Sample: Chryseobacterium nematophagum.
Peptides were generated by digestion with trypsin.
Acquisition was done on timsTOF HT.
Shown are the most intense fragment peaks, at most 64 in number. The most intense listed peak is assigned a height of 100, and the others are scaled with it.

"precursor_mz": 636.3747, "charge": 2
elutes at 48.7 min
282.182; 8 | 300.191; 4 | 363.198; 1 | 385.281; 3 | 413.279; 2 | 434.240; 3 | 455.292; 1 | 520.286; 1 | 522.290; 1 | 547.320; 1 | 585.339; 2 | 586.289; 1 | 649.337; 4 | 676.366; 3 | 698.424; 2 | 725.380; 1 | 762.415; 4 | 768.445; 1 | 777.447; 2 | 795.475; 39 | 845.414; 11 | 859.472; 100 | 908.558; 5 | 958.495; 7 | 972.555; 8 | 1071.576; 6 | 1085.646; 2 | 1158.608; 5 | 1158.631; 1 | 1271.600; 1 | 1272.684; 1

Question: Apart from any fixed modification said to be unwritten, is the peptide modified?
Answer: Yes. To be listed: oxidation on M8.

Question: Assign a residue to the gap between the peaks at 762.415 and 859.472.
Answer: The separation is 97.057, consistent with proline (P) at residue mass 97.053.

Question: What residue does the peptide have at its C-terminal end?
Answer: R, arginine.

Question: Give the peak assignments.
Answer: 520.286 y4; 649.337 y5; 762.415 y6; 859.472 y7; 972.555 y8; 1085.646 y9; 300.191 b3; 413.279 b4; 585.339 y5-CH4SO; 698.424 y6-CH4SO; 795.475 y7-CH4SO; 908.558 y8-CH4SO; 282.182 b3-H2O; 385.281 a4; 586.289 int. PLEM[Oxidation]V

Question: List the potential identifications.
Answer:
1) VSIIPLEM[Oxidation]VVR (prob. 0.99)

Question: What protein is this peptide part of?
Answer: Phosphoribosylaminoimidazole-succinocarboxamide synthase (purC, A0A3M7TIC6), residues 84 to 94.

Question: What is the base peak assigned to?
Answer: The ion y7 accounts for m/z 859.472: the last 7 residues (PLEMVVR), charge 1+.

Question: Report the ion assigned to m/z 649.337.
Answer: The peak at m/z 649.337 is y5: the last 5 residues (EMVVR), charge 1+.